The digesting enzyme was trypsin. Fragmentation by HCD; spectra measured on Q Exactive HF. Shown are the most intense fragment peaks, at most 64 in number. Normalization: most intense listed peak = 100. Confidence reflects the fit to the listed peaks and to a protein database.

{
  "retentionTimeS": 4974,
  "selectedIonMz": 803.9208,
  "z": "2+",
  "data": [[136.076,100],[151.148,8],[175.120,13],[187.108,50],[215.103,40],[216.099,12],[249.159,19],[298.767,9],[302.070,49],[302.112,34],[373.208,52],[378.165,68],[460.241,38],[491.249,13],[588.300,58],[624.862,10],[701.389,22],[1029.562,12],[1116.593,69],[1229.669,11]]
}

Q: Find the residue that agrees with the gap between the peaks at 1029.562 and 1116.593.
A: A residue mass of 87.032, that of serine (S), matches the observed gap of 87.031.

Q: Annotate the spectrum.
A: y3 +PEK (373.21) | y4 +S (460.24) | y6 +GA (588.30) | y7 +L (701.39) | y10 +SQI (1029.56) | y11 +S (1116.59) | y12 +L (1229.67) | b2 +DV (215.10) | b3 +Y (378.17) | b4 +L (491.25) | a2 (187.11) | internal-SQ (216.10) | imm Y (136.08)

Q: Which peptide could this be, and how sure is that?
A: DVYLSSQILGASPEK
Probability correct: 99%

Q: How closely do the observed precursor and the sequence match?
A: Error +1.3 ppm vs. calculated m/z 803.9198.

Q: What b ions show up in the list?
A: b2, b3 and b4.